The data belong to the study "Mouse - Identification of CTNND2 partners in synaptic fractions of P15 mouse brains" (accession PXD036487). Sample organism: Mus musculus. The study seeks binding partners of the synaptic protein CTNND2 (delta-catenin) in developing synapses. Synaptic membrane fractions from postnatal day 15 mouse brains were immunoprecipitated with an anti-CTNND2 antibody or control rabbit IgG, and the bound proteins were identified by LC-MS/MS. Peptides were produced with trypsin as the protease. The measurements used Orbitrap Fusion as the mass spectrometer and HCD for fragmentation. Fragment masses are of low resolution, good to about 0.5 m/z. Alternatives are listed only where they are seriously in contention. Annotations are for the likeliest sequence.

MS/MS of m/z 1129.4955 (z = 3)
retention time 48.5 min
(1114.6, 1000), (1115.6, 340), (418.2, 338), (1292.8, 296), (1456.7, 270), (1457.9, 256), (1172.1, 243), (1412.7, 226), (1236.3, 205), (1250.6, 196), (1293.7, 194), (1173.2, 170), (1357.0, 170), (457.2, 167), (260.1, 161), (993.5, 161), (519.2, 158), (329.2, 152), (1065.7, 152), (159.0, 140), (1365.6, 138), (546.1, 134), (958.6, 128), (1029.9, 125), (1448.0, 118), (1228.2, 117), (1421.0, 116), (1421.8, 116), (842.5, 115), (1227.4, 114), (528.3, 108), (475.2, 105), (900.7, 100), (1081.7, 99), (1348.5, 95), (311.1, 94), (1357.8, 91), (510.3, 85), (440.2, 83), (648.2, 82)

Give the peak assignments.
1114.6: y20 2+
418.2: y4
1292.8: y23 2+
1456.7: y26 2+
1172.1: y21 2+
1236.3: y22 2+
1250.6: y12
1357.0: y24 2+
457.2: b5-H2O
260.1: b3
993.5: y9
519.2: y5
329.2: b4-H2O
159.0: b2
1365.6: y13
546.1: b6
958.6: y17 2+
1421.0: y25 2+
475.2: b5
648.2: y6

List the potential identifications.
SATSQAQELQDPSQHSYYDSGLEESETPSSK [99%]

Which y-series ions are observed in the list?
y4, y5, y6, y9, y12, y13, y17, y20, y21, y22, y23, y24, y25 and y26.

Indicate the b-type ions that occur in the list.
b2, b3, b5 and b6.

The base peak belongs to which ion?
m/z 1114.6 is assigned as y20 2+, that is, the last 20 residues (PSQHSYYDSGLEESETPSSK), charge 2+.